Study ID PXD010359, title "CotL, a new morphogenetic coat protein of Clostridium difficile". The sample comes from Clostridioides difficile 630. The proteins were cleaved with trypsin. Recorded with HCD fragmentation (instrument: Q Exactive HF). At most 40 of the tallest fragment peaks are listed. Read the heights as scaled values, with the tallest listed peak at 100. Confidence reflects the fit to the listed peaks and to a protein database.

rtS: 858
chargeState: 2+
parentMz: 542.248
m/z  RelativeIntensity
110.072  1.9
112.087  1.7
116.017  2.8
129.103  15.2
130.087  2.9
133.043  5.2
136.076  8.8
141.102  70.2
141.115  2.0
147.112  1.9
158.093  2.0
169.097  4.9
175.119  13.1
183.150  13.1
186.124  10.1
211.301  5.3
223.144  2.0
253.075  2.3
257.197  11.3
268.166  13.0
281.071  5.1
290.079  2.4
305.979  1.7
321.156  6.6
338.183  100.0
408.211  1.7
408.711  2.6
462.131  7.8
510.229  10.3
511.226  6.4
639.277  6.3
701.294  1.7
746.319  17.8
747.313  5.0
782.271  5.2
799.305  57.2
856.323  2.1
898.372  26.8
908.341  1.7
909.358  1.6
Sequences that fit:
1) [Carbamidomethyl]-KVC[Carbamidomethyl]EGDYR, probability 0.60
2) K[Carbamidomethyl]VC[Carbamidomethyl]EGDYR, probability 0.30
These differ only in where the modification sits.
Peak labels, taking the likeliest candidate: imm R-NH3 (112.087), imm C(cam) (133.043), imm Y (136.076), y1-NH3 (158.093), y1 (175.119), b1 (186.124), a2 (257.197), b2-NH3 (268.166), int C[Carbamidomethyl]E (290.079), y2-NH3 (321.156), y2 (338.183), int C[Carbamidomethyl]EGD (462.131), y4 (510.229), y5 (639.277), b6 (746.319), y6-NH3 (782.271), y6 (799.305), y7 (898.372)